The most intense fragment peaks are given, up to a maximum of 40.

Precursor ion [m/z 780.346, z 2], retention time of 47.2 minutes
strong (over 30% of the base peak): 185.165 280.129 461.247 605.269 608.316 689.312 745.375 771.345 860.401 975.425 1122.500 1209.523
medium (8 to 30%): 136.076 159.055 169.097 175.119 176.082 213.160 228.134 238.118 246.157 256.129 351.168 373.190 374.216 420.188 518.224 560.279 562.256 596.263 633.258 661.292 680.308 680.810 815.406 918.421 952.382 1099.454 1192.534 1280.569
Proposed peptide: (pyro)-QAPASFDDHFSQAR
Assignment confidence: 99%
Mods: cyclisation to pyroglutamate on the N-terminus
Bond coverage: 12 of 13
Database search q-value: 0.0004
Observed mass: 1558.677 Da
Annotated peaks:
y1: 175.119
y2: 246.157
y3: 374.216
y4: 461.247
y5: 608.316
y6: 745.375
y7: 860.401
y8: 975.425
y9: 1122.500
y10: 1209.523
y10 2+: 605.269
y11: 1280.569
y12 2+: 689.312
b3: 280.129
b4: 351.168
b9: 952.382
b10: 1099.454
y10-H2O 2+: 596.263
y12-H2O 2+: 680.308
b5-H2O: 420.188
precursor-H2O 2+: 771.345
internal AP: 169.097
internal PAS-H2O: 238.118
internal PAS: 256.129
internal PASFD: 518.224
y12-H2O 2+ M+1: 680.810

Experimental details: The proteins had been digested by trypsin. Instrument and fragmentation method: Q Exactive, HCD.